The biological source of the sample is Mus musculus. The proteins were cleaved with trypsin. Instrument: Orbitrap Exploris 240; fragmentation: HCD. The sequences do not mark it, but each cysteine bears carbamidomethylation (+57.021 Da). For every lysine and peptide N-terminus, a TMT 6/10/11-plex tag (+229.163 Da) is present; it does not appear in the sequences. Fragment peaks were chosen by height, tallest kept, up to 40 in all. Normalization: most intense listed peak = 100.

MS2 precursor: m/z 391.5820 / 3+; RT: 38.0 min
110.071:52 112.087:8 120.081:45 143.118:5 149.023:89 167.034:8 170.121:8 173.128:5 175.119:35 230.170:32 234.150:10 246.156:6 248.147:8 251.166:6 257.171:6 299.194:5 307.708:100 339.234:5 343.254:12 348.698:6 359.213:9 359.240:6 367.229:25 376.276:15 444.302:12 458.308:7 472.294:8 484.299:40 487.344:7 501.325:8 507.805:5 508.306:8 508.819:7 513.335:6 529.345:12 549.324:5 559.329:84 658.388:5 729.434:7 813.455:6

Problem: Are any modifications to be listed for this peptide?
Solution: No modifications to list.

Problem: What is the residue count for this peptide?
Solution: 8 residues long.

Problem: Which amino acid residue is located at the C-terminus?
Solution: Arginine, R.

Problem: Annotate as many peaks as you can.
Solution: y1+ +R (175.119); y4+ +GIR (501.325); y4++ (251.166); y5++ +I (307.708); b1+ +L (343.254); b2+ +T (444.302); b3+ +D (559.329); b5+ +IG (729.434); y4-NH3+ (484.299); y5-NH3++ (299.194); y7-NH3+ (813.455); imm R-NH3 (112.087); cleaved tag (230.170)

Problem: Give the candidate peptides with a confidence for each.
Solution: LTDIGIRR
Confidence: 0.99

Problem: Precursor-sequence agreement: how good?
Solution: The theoretical m/z is 391.5819, which gives an error of +0.1 ppm.

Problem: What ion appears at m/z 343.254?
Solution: The peak at m/z 343.254 is assigned to b1+, which represents the first residue (L), charge 1+.